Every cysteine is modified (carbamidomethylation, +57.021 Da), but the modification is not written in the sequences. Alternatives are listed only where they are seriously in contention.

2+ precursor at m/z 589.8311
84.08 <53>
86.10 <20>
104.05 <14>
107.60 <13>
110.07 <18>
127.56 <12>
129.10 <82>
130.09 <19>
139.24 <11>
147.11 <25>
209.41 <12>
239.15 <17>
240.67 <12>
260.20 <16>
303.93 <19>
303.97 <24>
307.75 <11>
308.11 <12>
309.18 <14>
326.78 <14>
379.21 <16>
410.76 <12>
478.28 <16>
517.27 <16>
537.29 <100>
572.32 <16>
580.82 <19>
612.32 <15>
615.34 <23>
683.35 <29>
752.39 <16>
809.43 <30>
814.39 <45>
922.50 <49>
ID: KQLGHHVGFR 99%
Chemical formula: C53H83N19O12
Monoisotopic mass: 1177.6469 Da
Matched intensity: 36%
Backbone bonds with an ion: 6 of 9
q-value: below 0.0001
Neutral mass: 1177.648 Da
Order taken from the database: K1-Q2, G8-R10
Interpreted peaks:
84.08: imm(K-NH3)
86.10: imm(L/I)
110.07: imm(H)
239.15: b2-H2O
379.21: y3
478.28: y4
517.27: y9-NH3^2
580.82: prec-H2O^2
615.34: y5
752.39: y6
809.43: y7
922.50: y8

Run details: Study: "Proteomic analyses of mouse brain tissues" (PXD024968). Sample organism: Mus musculus. Protein digestion was performed with trypsin. Fragment spectra were generated by HCD and measured on Q Exactive HF.